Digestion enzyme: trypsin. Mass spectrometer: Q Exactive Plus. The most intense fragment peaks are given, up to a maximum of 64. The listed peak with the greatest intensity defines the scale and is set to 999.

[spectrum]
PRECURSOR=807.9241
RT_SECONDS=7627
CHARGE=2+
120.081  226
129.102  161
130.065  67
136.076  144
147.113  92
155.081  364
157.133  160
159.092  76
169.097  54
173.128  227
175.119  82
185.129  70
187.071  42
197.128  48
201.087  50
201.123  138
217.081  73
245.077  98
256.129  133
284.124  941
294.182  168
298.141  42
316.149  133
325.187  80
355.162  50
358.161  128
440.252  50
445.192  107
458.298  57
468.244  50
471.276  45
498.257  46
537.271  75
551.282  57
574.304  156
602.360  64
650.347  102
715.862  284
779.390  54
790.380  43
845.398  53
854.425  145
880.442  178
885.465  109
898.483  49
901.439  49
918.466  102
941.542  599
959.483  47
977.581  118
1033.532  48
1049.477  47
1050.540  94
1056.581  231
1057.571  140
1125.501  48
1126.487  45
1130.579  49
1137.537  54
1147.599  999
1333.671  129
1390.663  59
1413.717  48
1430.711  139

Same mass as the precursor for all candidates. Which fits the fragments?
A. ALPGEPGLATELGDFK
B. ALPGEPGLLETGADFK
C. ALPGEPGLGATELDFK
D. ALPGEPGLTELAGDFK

Pick D, ALPGEPGLTELAGDFK.

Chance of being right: 0.99
Annotated peaks:
120.081	imm F
129.102	y1-H2O
147.113	y1
157.133	a2
185.129	b2
284.124	int PGE
294.182	y2
440.252	a5
468.244	b5
498.257	int PGLTE
537.271	y5
551.282	int PGEPGL
574.304	y11++
650.347	y6
715.862	y14++
779.390	y7
880.442	y8
1033.532	y10-NH3
1050.540	y10
1130.579	y11-NH3
1147.599	y11
1333.671	y13
1430.711	y14